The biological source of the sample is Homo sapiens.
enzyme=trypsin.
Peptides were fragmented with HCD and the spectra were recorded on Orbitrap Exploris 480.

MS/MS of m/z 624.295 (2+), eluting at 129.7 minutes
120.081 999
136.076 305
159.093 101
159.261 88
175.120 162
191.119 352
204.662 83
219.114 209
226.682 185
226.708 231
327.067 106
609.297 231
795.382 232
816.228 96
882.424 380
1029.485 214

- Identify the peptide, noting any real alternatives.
  AFFSWAEFSR
Reliability: 99%

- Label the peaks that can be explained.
  175.120 y(1); 609.297 y(5); 795.382 y(6); 1029.485 y(8); 219.114 b(2); 191.119 a(2); 120.081 Imm-F; 159.093 Imm-W

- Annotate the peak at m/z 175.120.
  You are looking at y(1) at m/z 175.120, which corresponds to the last residue (R), charge 1+.

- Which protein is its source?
  Uncharacterized protein ZSWIM9 (ZSWIM9, Q86XI8), residues 23 to 32.